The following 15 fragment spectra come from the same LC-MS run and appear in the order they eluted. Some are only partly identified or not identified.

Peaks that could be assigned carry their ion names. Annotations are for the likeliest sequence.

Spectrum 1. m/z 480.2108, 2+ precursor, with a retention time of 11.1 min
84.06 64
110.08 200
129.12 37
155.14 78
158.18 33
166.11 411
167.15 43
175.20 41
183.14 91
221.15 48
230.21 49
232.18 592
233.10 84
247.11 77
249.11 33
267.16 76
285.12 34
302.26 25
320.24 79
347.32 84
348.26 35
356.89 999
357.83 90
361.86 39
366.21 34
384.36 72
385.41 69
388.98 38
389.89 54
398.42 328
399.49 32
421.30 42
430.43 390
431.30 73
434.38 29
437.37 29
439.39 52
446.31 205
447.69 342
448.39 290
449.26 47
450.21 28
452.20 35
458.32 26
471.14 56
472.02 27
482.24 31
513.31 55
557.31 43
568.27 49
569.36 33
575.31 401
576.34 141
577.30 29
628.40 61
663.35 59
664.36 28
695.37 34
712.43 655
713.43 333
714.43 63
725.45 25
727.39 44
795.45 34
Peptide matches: none found

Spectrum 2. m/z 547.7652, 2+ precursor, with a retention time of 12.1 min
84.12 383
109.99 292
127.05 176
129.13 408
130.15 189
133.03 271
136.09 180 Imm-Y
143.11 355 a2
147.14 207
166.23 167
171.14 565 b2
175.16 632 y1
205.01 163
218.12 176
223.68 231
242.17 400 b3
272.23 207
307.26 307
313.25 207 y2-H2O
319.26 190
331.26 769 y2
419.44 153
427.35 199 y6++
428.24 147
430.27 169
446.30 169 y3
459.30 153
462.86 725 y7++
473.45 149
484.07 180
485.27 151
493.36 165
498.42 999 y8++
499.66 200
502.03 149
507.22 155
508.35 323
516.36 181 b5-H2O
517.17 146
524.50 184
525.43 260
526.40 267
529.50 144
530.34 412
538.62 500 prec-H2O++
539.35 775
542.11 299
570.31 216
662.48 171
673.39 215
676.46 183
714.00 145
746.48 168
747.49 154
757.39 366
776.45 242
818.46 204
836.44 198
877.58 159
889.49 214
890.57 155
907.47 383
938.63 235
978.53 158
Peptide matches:
1) VAAYEDDRR, probability 90%
Intensity explained: 34%

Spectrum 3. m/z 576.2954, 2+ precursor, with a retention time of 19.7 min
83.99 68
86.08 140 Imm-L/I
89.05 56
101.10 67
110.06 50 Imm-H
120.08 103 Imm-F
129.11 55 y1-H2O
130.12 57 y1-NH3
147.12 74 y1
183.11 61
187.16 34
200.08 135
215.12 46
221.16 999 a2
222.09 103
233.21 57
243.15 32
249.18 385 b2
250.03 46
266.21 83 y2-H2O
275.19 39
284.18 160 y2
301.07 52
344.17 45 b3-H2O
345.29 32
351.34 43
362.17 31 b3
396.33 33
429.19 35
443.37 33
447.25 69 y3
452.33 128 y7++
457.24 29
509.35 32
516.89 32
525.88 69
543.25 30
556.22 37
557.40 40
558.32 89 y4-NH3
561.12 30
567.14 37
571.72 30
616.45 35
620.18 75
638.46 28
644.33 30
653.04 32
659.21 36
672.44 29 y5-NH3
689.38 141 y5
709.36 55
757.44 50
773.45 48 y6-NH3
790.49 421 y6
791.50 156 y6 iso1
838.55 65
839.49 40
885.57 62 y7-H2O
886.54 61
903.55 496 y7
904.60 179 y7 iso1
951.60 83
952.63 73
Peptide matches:
1) TFLTNQYHK, probability 98%
Intensity explained: 67%

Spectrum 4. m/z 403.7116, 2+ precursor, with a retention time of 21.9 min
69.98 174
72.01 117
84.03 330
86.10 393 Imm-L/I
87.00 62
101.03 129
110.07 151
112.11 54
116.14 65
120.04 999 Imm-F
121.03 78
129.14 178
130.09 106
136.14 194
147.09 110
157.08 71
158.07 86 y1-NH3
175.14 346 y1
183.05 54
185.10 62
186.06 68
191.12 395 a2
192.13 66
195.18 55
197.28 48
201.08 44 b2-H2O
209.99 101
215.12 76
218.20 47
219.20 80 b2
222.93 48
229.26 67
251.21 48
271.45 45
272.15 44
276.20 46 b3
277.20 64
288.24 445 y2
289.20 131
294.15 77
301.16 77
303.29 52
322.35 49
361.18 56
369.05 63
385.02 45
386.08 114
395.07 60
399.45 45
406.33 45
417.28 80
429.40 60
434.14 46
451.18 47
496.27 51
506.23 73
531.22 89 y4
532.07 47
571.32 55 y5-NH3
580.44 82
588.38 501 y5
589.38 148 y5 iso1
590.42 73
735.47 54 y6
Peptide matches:
1) AFGQDLR, probability 75%

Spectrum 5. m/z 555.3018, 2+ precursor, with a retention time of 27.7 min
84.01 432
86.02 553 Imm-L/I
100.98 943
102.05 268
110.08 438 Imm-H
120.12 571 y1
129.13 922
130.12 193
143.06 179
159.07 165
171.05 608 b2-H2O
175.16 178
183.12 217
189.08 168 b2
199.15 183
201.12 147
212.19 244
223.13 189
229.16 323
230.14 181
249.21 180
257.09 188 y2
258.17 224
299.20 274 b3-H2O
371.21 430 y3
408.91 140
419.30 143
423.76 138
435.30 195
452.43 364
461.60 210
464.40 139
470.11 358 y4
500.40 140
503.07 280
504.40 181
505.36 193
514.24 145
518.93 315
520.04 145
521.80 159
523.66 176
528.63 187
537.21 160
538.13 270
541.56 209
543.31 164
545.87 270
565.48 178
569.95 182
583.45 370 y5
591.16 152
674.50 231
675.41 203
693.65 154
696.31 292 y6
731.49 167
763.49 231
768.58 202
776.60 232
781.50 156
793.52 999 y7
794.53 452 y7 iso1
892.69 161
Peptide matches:
1) STQPLLVNHT, probability 99%
Intensity explained: 33%

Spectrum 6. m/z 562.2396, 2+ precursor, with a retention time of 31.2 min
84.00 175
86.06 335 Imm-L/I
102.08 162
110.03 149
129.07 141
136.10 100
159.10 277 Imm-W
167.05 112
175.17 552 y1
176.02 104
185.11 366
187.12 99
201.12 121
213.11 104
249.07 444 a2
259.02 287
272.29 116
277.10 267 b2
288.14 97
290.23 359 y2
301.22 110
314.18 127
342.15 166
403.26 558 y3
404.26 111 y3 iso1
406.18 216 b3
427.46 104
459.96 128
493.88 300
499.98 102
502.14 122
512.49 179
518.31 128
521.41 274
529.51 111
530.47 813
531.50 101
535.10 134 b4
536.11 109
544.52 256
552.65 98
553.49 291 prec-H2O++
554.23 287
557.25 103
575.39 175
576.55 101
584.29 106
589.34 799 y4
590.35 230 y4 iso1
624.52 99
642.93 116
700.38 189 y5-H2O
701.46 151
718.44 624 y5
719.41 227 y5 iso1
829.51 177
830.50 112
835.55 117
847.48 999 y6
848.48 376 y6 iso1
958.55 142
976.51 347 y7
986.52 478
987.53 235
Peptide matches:
1) M(ox)EEEWIDR, probability 99%
Intensity explained: 49%

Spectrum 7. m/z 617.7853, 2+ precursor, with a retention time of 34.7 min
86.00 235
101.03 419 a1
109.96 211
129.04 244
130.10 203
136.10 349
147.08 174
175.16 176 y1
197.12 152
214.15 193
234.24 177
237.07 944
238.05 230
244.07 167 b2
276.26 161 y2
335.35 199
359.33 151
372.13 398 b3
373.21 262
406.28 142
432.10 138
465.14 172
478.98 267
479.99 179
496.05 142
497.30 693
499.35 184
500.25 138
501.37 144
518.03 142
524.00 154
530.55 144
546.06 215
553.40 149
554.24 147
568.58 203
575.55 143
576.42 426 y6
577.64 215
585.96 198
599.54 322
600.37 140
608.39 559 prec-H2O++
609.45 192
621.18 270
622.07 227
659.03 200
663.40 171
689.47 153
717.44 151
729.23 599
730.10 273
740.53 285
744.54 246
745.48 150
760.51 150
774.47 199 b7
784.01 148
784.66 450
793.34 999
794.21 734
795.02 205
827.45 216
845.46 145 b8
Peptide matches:
1) KDQASEDAGGTR, probability 55%

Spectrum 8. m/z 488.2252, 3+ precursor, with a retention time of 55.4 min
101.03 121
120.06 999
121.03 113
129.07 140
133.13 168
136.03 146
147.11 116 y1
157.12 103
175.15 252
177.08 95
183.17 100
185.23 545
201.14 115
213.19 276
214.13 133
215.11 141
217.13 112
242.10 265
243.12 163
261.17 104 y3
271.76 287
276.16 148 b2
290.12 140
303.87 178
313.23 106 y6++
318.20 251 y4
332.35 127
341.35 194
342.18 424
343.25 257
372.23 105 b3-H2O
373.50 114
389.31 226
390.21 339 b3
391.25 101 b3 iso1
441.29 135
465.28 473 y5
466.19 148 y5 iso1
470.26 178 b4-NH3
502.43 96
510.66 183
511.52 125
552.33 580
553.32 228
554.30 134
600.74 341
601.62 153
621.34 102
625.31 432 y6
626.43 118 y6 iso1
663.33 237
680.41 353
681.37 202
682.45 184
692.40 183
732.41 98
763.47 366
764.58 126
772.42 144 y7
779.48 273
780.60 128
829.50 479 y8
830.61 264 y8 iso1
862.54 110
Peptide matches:
1) M(ox)KNPFGFC(cam)FGGGK, probability 99%
Intensity explained: 25%

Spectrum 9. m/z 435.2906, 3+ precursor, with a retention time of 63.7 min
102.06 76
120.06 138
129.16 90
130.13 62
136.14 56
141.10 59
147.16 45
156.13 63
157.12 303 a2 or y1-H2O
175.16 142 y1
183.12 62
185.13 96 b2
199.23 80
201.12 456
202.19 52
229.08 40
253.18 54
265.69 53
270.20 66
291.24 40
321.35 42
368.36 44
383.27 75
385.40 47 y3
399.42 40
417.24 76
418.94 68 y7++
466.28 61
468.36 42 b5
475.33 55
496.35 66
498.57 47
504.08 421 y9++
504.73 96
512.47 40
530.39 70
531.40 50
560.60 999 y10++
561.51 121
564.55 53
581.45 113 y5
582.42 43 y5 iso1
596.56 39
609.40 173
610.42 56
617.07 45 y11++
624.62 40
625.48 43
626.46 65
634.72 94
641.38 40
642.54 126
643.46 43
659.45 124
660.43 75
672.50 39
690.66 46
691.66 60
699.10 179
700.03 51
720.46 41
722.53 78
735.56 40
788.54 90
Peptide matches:
1) AILGLVRPVPIR, probability 99%
Intensity explained: 37%

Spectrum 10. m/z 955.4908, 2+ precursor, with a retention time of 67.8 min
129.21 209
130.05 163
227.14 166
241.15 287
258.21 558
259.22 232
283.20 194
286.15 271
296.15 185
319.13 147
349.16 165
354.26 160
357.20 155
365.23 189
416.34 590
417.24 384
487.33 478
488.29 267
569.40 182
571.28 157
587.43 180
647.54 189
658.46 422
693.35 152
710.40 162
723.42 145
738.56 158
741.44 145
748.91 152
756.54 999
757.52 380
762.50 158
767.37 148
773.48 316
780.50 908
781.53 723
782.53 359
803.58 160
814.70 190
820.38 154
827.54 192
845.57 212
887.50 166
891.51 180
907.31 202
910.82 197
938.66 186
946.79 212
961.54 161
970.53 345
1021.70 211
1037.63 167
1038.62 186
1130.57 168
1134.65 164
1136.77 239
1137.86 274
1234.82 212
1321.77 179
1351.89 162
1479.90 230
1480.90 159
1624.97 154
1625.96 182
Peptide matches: no reliable match

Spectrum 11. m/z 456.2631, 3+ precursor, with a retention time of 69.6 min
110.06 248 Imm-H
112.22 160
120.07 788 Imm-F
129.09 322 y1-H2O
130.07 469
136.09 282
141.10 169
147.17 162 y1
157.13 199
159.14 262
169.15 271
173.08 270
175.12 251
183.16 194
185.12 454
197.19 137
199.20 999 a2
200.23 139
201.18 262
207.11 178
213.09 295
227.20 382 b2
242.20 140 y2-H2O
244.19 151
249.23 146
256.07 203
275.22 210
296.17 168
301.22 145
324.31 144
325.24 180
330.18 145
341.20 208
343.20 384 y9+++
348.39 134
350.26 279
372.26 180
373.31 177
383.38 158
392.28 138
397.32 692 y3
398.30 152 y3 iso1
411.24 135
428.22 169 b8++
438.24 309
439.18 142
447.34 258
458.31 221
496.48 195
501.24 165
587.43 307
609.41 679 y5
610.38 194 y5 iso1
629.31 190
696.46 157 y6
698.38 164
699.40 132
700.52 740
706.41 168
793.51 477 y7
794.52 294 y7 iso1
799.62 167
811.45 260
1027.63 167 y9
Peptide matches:
1) LLISFPSPDHIK, probability 90%
Intensity explained: 38%

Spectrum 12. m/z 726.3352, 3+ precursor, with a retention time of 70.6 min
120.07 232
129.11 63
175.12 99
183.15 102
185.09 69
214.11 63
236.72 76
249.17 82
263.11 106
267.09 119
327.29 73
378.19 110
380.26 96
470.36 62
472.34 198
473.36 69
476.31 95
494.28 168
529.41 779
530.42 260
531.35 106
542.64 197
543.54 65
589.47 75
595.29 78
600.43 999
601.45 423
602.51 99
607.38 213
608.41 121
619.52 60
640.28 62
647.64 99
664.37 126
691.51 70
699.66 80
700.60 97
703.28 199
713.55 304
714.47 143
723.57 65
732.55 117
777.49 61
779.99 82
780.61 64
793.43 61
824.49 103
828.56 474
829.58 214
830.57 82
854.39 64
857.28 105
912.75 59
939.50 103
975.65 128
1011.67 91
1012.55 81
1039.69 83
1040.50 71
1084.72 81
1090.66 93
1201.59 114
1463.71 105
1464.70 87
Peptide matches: no peptide assigned

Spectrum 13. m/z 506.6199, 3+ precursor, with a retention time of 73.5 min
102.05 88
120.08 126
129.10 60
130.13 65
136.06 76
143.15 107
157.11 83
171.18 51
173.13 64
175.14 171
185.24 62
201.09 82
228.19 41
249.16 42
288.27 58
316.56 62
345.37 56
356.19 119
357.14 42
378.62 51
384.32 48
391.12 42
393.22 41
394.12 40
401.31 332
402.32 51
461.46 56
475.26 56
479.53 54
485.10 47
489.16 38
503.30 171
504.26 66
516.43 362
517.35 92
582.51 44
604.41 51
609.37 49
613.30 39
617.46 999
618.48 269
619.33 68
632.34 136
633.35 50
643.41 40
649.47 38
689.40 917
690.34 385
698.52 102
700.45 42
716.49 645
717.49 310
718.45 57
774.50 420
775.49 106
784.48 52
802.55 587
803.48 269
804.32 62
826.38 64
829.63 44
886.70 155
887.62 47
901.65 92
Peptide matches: unknown

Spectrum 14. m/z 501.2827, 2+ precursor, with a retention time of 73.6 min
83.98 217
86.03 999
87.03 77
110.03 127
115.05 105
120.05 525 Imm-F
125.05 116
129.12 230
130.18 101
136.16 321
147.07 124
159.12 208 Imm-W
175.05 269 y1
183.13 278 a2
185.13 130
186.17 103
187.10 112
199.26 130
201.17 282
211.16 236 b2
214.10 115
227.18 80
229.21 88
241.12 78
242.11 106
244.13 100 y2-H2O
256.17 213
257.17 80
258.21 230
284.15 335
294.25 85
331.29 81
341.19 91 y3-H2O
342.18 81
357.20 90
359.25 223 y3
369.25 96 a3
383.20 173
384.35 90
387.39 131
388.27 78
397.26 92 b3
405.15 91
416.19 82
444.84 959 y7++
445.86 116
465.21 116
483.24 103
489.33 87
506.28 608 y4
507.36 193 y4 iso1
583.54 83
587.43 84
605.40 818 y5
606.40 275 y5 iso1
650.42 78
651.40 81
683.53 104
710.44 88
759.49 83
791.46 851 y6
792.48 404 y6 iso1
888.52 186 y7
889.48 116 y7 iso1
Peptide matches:
1) LPWVFPSR, probability 95%
Intensity explained: 50%

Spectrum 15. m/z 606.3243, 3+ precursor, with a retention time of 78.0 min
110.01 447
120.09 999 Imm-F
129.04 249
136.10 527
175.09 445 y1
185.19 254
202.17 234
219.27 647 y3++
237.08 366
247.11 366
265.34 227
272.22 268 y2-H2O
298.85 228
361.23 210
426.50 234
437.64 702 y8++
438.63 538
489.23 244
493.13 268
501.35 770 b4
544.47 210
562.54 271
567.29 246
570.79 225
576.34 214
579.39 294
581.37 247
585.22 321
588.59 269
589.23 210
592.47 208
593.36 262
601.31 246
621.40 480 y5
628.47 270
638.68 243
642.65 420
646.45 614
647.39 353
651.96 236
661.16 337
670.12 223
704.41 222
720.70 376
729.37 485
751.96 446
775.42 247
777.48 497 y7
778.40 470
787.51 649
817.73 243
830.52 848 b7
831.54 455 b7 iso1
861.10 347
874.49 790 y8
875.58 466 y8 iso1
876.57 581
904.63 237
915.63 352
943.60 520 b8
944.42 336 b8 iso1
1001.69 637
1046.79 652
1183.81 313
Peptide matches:
1) TRENSLELPGVAIFDR, probability 95%
Intensity explained: 33%

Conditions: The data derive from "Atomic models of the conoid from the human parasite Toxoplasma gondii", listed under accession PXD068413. The material is from Toxoplasma gondii. Isolated conoid preparation run on 12% Bis-Tris SDS-PAGE, lanes cut into three sections and pooled, in-gel trypsin digestion; 2 h gradient on C18 CSH nanocolumn, Orbitrap Eclipse OT-IT-HCD. The peptides result from digestion with trypsin. Recorded on Orbitrap Eclipse. Low-resolution MS/MS; allow 0.5 m/z on fragment masses.